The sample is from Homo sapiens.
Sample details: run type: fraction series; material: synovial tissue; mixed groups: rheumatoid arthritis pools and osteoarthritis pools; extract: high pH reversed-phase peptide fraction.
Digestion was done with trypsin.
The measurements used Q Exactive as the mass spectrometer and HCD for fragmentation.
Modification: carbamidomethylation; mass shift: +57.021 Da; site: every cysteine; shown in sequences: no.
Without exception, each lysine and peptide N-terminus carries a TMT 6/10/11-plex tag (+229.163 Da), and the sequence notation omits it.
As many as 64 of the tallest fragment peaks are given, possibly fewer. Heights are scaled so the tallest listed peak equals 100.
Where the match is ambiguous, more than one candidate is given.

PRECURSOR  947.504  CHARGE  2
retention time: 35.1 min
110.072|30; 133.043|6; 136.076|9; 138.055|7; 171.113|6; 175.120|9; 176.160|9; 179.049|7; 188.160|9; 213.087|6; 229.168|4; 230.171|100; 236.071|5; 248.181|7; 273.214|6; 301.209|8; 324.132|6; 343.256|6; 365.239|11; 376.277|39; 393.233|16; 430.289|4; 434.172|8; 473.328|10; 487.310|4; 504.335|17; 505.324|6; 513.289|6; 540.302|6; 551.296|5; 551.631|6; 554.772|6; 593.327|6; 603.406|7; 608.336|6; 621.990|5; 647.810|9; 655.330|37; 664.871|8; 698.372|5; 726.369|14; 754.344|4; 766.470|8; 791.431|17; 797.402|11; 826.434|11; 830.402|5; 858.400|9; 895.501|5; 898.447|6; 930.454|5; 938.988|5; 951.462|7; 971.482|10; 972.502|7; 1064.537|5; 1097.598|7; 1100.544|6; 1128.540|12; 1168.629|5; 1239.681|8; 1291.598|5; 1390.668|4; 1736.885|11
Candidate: YFDAATTEYVQK
Confidence: secure
Modifications: only the fixed ones
Calculated mass: 1892.9926 Da
Matched intensity: 53%
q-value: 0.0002
Source protein: Fructose-1,6-bisphosphatase isozyme 2 (FBP2, O00757)
Organism: Homo sapiens
Observed mass: 1892.993 Da
Residues the ladder does not order: none
Peak annotations:
110.072|30 ?; 133.043|6 ?; 136.076|9 imm Y; 138.055|7 ?; 171.113|6 ?; 175.120|9 ?; 176.160|9 ?; 179.049|7 ?; 188.160|9 ?; 213.087|6 ?; 229.168|4 ?; 230.171|100 whole tag; 236.071|5 ?; 248.181|7 ?; 273.214|6 ?; 301.209|8 ?; 324.132|6 ?; 343.256|6 ?; 365.239|11 a1+; 376.277|39 y1+; 393.233|16 b1+; 430.289|4 ?; 434.172|8 ?; 473.328|10 ?; 487.310|4 y2-NH3+; 504.335|17 y2+; 505.324|6 ?; 513.289|6 ?; 540.302|6 b2+; 551.296|5 ?; 551.631|6 ?; 554.772|6 ?; 593.327|6 ?; 603.406|7 y3+; 608.336|6 ?; 621.990|5 ?; 647.810|9 ?; 655.330|37 b3+; 664.871|8 ?; 698.372|5 a4+; 726.369|14 b4+; 754.344|4 ?; 766.470|8 y4+; 791.431|17 ?; 797.402|11 b5+; 826.434|11 ?; 830.402|5 ?; 858.400|9 ?; 895.501|5 y5+; 898.447|6 b6+; 930.454|5 ?; 938.988|5 parent-NH3++; 951.462|7 ?; 971.482|10 ?; 972.502|7 ?; 1064.537|5 ?; 1097.598|7 y7+; 1100.544|6 a8+; 1128.540|12 b8+; 1168.629|5 y8+; 1239.681|8 y9+; 1291.598|5 b9+; 1390.668|4 b10+; 1736.885|11 ?